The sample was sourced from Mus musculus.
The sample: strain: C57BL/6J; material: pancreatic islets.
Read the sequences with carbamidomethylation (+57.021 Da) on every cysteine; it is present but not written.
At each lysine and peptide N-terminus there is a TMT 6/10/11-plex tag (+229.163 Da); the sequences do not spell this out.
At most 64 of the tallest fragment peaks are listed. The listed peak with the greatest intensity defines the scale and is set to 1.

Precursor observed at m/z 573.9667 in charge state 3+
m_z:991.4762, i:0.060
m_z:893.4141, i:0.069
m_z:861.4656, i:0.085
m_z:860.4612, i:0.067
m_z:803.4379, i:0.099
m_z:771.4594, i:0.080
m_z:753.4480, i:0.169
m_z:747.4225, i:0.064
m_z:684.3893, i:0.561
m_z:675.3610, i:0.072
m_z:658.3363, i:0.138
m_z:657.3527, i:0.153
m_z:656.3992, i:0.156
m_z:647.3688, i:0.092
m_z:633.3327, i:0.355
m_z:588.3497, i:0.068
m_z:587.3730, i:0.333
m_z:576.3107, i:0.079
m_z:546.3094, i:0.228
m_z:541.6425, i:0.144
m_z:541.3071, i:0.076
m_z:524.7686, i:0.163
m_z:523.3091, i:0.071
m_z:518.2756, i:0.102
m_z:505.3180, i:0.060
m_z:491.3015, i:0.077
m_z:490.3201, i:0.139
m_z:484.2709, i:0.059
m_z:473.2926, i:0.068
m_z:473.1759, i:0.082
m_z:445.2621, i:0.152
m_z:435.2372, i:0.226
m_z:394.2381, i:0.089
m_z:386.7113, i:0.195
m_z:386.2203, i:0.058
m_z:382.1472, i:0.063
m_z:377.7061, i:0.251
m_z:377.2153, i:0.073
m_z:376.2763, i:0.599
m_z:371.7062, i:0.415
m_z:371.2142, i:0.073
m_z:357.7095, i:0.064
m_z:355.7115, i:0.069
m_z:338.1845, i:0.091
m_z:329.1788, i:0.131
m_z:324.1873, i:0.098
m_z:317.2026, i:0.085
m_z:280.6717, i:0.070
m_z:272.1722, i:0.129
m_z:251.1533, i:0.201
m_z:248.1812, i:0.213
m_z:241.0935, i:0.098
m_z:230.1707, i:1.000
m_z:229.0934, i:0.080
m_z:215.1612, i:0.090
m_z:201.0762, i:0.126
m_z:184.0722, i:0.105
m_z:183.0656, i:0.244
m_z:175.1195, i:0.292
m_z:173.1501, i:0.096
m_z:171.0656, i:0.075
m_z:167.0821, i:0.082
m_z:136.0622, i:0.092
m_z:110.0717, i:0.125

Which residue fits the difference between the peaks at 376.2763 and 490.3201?
That is a gap of 114.0438, so it matches asparagine (N) (residue mass 114.0429).

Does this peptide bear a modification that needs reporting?
Yes. To be listed: deamidation on N2 and phosphorylation on S8.

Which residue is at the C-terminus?
The residue is lysine (K).

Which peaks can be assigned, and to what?
376.28 y1+; 490.32 y2+; 587.37 y3+; 251.15 b2++; 675.36 b4+; 338.18 b4++; 386.71 b5++; 435.24 b6++; 656.40 y4-H3PO4+; 753.45 y5-H3PO4+; 484.27 b2-NH3+; 657.35 b4-H2O+; 658.34 b4-NH3+; 329.18 b4-H2O++; 377.71 b5-H2O++; 518.28 b8-H3PO4++; 647.37 a4+; 541.31 precursor-H3PO4+++; 230.17 tag ion; 541.64 precursor-H3PO4+++ iso1

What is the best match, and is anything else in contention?
RN[Deamidated]SSPPPS[Phospho]PNK
Probability: 0.98